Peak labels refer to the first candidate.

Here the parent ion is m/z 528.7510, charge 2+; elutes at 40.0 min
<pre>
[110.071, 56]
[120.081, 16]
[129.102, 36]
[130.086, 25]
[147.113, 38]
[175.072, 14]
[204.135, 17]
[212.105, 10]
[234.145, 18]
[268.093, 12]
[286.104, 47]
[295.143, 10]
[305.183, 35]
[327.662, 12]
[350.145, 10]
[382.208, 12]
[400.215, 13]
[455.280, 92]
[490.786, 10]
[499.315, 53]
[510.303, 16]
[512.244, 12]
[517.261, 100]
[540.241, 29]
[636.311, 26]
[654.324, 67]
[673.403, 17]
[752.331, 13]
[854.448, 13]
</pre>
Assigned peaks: 147.113 y(1)+ +K, 204.135 y(2)+ +G, 305.183 y(3)+ +T, 517.261 y(5)+ +PD, 654.324 y(6)+ +H, 327.662 y(6)++, 854.448 y(8)+ +TV, 540.241 b(5)+, 752.331 b(7)+ +PD, 129.102 y(1)-H2O+, 130.086 y(1)-NH3+, 636.311 y(6)-H2O+, 286.104 b(3)-H2O+, 175.072 a(2)+, 512.244 a(5)+, 350.145 internal HPD, 110.071 Imm-H
Ranked matches:
1. DSTVHPDTGK, almost certain
PTMs: none
Formula: C43H69N13O18
Precursor error: -0.9 ppm
Share of listed intensity explained: 66%
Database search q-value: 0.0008
Organism: Saccharomyces cerevisiae
Specificity: one end was not made by the enzyme

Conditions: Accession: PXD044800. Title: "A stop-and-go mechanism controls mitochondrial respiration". Species sampled: Saccharomyces cerevisiae. Experimental condition: material: mitochondria. Digestion was done with trypsin. Acquisition was done on Orbitrap Exploris 480.